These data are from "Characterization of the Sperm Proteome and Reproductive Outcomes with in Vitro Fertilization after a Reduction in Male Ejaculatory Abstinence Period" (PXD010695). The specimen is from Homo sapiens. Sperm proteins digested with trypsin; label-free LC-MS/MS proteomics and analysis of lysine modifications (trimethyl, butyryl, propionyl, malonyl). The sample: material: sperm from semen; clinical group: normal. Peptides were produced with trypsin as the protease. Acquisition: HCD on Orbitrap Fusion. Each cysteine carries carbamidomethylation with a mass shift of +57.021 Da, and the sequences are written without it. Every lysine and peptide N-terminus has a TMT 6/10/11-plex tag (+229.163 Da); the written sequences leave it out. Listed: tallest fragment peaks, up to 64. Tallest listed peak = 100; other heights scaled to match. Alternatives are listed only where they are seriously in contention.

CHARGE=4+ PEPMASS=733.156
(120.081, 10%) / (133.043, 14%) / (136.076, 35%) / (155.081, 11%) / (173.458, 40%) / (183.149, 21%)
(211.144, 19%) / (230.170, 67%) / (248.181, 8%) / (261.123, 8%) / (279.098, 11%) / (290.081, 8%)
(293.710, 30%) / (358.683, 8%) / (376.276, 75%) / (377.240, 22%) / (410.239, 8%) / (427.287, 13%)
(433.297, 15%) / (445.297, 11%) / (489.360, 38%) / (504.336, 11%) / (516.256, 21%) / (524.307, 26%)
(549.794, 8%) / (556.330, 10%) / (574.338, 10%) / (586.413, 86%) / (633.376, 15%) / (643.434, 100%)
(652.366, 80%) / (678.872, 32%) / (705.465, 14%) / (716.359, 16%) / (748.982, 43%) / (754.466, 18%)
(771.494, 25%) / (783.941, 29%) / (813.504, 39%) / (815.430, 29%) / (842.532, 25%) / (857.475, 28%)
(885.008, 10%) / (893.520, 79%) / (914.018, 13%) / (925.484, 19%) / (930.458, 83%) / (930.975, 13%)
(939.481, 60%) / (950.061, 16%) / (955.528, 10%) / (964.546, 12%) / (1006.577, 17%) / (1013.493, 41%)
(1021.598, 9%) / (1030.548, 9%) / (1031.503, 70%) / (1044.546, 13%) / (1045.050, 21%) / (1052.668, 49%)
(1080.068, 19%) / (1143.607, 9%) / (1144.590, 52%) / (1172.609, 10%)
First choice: FFQYDTLCESKPLAQGPLK
Estimated probability: 0.99
Next best: none found
Modifications: only the fixed ones
Bonds covered: 17 of 18
From protein: Cytosolic 5'-nucleotidase 1B (NT5C1B, Q96P26)
Protein positions: 489-507
Peak assignments: F immonium 120.08; C(cam) immonium 133.04; Y immonium 136.08; GP internal 155.08; PL-CO internal 183.15; PL internal 211.14; intact tag 230.17; YD internal 279.10; CE internal 290.08; y3^2+ 293.71; y1 376.28; b1 377.24; PLAQ internal 410.24; SK-H2O internal 427.29; SK internal 445.30; y2 489.36; b2 524.31; ESK-H2O internal 556.33; ESK internal 574.34; y3 586.41; y4 643.43; b3 652.37; y9^2+ 705.47; y10^2+ 748.98; y5-NH3 754.47; y5 771.49; y11^2+ 813.50; b4 815.43; y6 842.53; y12-NH3^2+ 885.01; y12^2+ 893.52; b5 930.46; b11-NH3^2+ 930.98; b11^2+ 939.48; y13^2+ 950.06; b6-H2O 1013.49; b6 1031.50; b13^2+ 1044.55; b13^2+ isotope 1045.05; y8 1052.67; b14^2+ 1080.07; b7 1144.59; b16^2+ 1172.61